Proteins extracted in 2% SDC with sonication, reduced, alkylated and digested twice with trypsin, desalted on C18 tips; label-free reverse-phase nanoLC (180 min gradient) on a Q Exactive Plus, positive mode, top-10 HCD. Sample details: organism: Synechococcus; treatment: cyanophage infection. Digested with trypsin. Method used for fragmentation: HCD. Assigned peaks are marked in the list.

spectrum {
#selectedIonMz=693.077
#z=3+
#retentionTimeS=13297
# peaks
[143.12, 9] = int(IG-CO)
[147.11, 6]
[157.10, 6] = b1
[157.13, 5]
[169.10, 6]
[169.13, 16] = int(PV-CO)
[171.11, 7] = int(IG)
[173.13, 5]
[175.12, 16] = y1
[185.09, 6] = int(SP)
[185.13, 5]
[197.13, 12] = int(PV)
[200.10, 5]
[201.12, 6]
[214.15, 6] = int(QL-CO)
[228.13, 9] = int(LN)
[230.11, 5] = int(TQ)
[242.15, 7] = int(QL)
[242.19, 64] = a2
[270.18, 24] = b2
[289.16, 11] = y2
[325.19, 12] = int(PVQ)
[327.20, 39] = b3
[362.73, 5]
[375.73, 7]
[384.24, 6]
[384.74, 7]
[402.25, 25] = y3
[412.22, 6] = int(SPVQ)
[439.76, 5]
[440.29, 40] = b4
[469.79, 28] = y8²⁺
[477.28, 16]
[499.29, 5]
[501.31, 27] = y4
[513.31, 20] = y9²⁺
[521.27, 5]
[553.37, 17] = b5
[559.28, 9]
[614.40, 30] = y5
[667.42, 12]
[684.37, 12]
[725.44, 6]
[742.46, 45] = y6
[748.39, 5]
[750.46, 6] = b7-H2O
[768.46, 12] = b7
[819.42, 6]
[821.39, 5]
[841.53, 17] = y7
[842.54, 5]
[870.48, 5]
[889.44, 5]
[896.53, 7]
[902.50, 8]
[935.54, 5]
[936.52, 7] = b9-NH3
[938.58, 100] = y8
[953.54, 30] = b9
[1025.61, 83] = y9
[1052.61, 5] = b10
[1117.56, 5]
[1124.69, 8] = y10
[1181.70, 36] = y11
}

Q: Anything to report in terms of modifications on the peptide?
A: Yes, it carries carbamidomethylation on the N-terminus.

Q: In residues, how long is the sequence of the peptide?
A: Length: 19 residues.

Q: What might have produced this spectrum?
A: (cam)-VIGLLNTQGVSPVQLVLNR - 85%

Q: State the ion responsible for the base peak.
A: At m/z 938.58 the ion is y8, which denotes the last 8 residues (PVQLVLNR), charge 1+.

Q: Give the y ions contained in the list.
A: y1, y2, y3, y4, y5, y6, y7, y8, y9, y10 and y11.